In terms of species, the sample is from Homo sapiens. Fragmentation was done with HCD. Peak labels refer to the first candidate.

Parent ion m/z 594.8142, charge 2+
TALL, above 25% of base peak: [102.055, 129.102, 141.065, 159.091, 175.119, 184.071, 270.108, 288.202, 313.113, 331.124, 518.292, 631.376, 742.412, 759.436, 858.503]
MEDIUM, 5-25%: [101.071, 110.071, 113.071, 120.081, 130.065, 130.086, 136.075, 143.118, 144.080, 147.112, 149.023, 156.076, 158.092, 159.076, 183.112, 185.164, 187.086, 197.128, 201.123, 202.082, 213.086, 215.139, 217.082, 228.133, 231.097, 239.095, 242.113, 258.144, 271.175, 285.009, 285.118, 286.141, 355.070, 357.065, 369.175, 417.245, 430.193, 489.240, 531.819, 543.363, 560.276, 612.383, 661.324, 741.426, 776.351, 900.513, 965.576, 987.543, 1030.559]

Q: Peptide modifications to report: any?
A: Yes, it has carbamylation on the N-terminus.

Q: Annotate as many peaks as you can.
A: 175.119 = y1+ +R, 288.202 = y2+ +L, 417.245 = y3+ +E, 518.292 = y4+ +T, 631.376 = y5+ +L, 759.436 = y6+ +Q, 858.503 = y7+ +V, 987.543 = y8+ +E, 202.082 = b2+ +[Carbamyl]-GT, 331.124 = b3+ +E, 430.193 = b4+ +V, 158.092 = y1-NH3+, 271.175 = y2-NH3+, 741.426 = y6-H2O+, 742.412 = y6-NH3+, 184.071 = b2-H2O+, 313.113 = b3-H2O+, 197.128 = LT-H2O internal, 213.086 = TE-H2O internal, 215.139 = LT internal, 228.133 = VQ internal, 231.097 = TE internal, 101.071 = imm. Q, 102.055 = imm. E

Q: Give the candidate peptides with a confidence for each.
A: [Carbamyl]-GTEVQLTELR, 0.99

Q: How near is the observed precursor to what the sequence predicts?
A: Theoretical m/z 594.8146; mass error -0.6 ppm.